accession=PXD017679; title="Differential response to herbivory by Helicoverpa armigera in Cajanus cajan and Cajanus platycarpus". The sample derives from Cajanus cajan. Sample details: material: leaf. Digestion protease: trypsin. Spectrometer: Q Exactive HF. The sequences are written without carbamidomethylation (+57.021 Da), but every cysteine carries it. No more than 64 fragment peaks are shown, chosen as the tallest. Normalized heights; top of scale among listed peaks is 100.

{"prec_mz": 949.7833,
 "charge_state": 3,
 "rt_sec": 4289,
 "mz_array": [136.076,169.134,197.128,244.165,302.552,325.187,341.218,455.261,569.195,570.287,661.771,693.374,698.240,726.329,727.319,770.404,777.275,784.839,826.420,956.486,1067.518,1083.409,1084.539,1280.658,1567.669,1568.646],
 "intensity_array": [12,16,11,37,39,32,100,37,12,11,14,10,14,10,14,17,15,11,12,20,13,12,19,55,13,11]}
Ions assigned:
169.134 internal PV-28
197.128 internal PV
244.165 y2
325.187 internal LNP
341.218 y3
455.261 y4
569.195 b5
570.287 y5
661.771 b11-18(2+)
698.240 b6
727.319 b12(2+)
770.404 y7
956.486 y8
1067.518 y9-17
1083.409 b9
1084.539 y9
1280.658 y11
1567.669 b13
Candidate sequences:
* SNHDDEHTFKELNPVQWTVDNPPK, firm
Calculated mass: 2846.3260 Da
Explained intensity: 79%
Cleavages seen: 12 of 23
From protein: Protein thiJ (KK1_026812, A0A151S9C5)
Location: 189-212
Species: Cajanus cajan
Residues whose order the peaks leave open: S1-D5, H7-F9, K10-L12, P14-V15, T18-V19, P23-K24